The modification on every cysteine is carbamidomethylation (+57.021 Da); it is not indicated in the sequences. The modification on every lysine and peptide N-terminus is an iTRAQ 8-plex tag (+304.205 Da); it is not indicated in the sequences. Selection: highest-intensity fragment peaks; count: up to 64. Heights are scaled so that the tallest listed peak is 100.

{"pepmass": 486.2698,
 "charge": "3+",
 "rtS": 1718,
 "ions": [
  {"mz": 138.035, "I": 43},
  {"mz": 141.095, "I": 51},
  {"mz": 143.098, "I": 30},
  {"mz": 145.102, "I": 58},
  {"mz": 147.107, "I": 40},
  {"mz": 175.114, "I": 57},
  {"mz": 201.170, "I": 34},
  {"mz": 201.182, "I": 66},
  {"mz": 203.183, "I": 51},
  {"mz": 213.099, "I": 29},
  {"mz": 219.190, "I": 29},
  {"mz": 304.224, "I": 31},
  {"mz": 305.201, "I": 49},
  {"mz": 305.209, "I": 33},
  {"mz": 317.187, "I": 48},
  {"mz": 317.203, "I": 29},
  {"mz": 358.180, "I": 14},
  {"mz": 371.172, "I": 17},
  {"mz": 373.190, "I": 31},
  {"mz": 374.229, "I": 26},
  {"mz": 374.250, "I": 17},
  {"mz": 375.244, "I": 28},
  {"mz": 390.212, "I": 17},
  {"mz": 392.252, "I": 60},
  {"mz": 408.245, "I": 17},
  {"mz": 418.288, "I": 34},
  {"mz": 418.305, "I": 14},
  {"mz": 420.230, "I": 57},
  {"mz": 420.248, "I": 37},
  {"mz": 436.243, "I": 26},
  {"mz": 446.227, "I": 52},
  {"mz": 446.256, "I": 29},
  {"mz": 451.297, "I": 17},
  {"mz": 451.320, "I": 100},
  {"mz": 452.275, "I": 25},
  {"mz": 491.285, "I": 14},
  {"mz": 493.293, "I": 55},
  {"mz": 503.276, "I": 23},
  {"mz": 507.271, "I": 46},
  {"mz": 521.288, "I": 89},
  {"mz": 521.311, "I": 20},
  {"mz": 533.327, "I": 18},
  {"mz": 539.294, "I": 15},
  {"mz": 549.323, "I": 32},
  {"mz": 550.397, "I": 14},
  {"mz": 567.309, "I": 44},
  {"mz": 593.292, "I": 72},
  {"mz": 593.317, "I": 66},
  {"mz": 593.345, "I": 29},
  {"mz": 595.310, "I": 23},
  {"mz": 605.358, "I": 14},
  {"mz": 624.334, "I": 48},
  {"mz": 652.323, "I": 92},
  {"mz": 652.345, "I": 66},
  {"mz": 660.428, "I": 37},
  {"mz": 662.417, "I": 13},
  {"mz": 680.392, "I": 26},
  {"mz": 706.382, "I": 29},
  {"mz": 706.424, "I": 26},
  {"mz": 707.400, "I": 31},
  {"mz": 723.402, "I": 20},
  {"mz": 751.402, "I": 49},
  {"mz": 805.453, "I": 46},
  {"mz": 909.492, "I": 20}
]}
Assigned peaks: 446.23: y4+, 706.38: y6+, 805.45: y7+, 392.25: b1+, 521.29: b2+, 652.32: b3+, 751.40: b4+, 503.28: b2-H2O+, 493.29: a2+, 624.33: a3+, 723.40: a4+, 305.21: cleaved tag
Rank 1: SEMVIFEAAR
Confidence: 0.99
Formula: C57[13C]7H105N16[15N]O19S
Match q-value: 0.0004
Measured neutral mass: 1455.788 Da

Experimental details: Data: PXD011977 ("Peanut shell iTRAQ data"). Species sampled: Arachis hypogaea. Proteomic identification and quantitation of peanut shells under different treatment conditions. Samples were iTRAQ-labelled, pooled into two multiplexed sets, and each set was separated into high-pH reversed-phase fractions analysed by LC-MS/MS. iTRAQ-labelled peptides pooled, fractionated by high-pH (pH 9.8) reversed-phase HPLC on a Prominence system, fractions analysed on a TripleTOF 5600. Sample details: run type: fraction series; material: shell; extract: high-pH reversed-phase peptide fraction; itraq channels: mixed treatment conditions. Digestion was done with trypsin. Instrument | TripleTOF 5600.